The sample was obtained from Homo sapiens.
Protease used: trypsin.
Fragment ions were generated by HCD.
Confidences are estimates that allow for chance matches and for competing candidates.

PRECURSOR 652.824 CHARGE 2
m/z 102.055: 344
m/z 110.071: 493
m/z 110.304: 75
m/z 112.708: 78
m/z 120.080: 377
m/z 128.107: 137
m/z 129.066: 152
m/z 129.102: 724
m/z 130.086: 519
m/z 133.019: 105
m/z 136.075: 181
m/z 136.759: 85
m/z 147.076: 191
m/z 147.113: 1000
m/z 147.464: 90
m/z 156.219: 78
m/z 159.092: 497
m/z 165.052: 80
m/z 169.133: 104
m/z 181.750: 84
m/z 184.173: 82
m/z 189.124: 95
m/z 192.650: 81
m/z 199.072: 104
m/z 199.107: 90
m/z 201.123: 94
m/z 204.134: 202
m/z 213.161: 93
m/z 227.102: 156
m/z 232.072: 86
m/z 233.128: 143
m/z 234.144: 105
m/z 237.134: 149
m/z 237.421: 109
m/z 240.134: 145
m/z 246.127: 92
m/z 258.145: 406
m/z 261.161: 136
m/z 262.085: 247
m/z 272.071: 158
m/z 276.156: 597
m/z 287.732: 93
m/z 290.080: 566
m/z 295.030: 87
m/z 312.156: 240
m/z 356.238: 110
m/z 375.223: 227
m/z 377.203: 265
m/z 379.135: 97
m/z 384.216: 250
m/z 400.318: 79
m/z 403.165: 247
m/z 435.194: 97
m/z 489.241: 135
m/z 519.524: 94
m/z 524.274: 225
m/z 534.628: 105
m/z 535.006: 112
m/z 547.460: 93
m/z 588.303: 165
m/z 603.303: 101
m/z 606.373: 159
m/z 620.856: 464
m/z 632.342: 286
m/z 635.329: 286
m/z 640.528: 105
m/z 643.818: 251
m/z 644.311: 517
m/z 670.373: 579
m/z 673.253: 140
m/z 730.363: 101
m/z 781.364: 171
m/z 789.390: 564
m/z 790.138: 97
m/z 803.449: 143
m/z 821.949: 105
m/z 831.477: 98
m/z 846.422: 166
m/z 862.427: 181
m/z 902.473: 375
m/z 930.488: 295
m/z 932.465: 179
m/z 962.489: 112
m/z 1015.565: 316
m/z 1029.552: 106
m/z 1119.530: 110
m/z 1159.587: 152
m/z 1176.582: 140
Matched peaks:
| m/z | ion |
|---|---|
| 102.06 | a1 |
| 110.07 | imm(H) |
| 120.08 | imm(F) |
| 129.10 | y1-H2O |
| 130.09 | y1-NH3 |
| 147.11 | y1 |
| 258.15 | y2-H2O |
| 262.09 | a2 |
| 272.07 | b2-H2O |
| 276.16 | y2 |
| 290.08 | b2 |
| 377.20 | y3 |
| 403.17 | b3 |
| 524.27 | y4 |
| 588.30 | y9 2+ |
| 643.82 | p-H2O 2+ |
| 644.31 | p-NH3 2+ |
| 781.36 | b6 |
| 789.39 | y6 |
| 902.47 | y7 |
| 1015.57 | y8 |
Candidate sequences: {"(ac)-SC(cam)LLHQFTEK": "90%"}
Modifications: acetylation on the N-terminus and carbamidomethylation on C2
Theoretical neutral mass: 1303.6231 Da
Bonds covered: 8 of 9
Species: Homo sapiens
Measured neutral mass: 1303.633 Da
Residues the ladder does not order: H5-Q6